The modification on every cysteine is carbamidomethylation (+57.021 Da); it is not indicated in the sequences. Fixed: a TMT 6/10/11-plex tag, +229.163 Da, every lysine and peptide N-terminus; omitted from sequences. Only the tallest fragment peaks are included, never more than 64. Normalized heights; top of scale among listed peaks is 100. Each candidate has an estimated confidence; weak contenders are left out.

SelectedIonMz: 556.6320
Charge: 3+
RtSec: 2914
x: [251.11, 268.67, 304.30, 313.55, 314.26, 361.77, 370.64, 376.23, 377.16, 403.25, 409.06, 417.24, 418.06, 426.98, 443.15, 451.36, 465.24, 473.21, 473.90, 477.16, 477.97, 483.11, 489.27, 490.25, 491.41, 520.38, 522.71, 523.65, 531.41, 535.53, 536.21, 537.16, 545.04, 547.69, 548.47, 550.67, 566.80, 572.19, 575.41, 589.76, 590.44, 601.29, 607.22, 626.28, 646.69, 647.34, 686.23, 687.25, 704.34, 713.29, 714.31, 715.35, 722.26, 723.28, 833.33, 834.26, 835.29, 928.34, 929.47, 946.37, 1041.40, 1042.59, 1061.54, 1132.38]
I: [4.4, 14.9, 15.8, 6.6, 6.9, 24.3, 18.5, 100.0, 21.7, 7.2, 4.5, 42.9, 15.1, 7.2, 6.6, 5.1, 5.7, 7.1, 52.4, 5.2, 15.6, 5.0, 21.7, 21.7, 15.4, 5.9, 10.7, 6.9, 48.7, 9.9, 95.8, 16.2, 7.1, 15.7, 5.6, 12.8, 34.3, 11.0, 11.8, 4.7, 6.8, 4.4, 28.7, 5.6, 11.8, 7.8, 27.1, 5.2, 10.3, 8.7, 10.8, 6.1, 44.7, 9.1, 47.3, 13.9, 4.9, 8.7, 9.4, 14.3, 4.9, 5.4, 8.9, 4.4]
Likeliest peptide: NVENFLDACK (prob. 99%)
Modifications: only the fixed ones | Calculated monoisotopic mass: 1666.8754 Da | Precursor error: -0.8 ppm | Matched intensity: 68% | Backbone bonds with an ion: 8 of 9 | Precursor neutral mass: 1666.874 Da | Order not shown by the fragments: N1-V2
Peak labels: 376.23 [y_1] | 536.21 [y_2] | 268.67 [y_2++] | 607.22 [y_3] | 304.30 [y_3++] | 722.26 [y_4] | 361.77 [y_4++] | 443.15 [b_2] | 572.19 [b_3] | 686.23 [b_4] | 833.33 [b_5] | 417.24 [b_5++] | 946.37 [b_6] | 473.90 [b_6++] | 1061.54 [b_7] | 531.41 [b_7++] | 1132.38 [b_8] | 566.80 [b_8++] | 646.69 [b_9++] | 704.34 [y_4-H2O] | 550.67 [precursor-H2O+++] | 377.16 [y_1 isotope] | 537.16 [y_2 isotope] | 687.25 [b_4 isotope] | 723.28 [y_4 isotope] | 834.26 [b_5 isotope]

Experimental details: In terms of species, the sample is from Homo sapiens. Experimental condition: material: cells (streptavidin-enriched proximity-labeled proteins); genotype: doxycycline-inducible AT1R-APEX overexpression; extract: biotin-streptavidin enrichment; method: TMT multiplexed labeling, Orbitrap. Enzyme used for proteolysis: trypsin. Acquired with CID fragmentation. Low-resolution MS/MS; allow 0.5 m/z on fragment masses.